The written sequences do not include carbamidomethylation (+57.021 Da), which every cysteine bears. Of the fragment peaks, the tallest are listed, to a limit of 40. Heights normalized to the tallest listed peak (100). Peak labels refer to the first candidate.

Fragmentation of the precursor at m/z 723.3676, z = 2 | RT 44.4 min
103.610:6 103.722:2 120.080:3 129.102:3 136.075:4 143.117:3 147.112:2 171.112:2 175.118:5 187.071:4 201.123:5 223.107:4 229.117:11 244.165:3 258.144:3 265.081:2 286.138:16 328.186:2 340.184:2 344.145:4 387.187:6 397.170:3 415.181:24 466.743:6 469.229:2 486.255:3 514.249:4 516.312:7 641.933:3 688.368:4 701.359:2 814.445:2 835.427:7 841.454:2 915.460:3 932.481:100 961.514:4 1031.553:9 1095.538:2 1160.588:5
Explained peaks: [(120.080, "immonium F"), (175.118, "y1"), (187.071, "b2"), (201.123, "internal-VE-CO"), (229.117, "internal-VE"), (258.144, "a3"), (286.138, "b3"), (328.186, "internal-VEV"), (344.145, "internal-DVE"), (387.187, "a4"), (397.170, "b4-H2O"), (415.181, "b4"), (466.743, "y8^2"), (486.255, "a5"), (514.249, "b5"), (516.312, "y4"), (835.427, "y7"), (915.460, "y8-NH3"), (932.481, "y8"), (1031.553, "y9"), (1160.588, "y10")]
Candidate: ADVEVPFGDVLER (0.99)
Chemical formula: C64H100N16O22; Theoretical neutral mass: 1444.7198 Da; Precursor error: +0.6 ppm; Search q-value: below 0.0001; Order not fixed by the main ion series: A1-D2, F7-D9, V10-E12

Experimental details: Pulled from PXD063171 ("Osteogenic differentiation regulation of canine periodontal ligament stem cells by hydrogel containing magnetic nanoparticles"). The origin of the sample is Canis lupus lupus. Proteins extracted in urea/TEAB with protease inhibitor (EasyPep kit), reduced with TCEP, alkylated with iodoacetamide, digested 3 h, cleaned up, dried and resuspended in 0.1% formic acid; analysed on a Q Exactive. Sample conditions: material: periodontal ligament stem cells. Digestion was done with trypsin. Mass spectrometer: Q Exactive.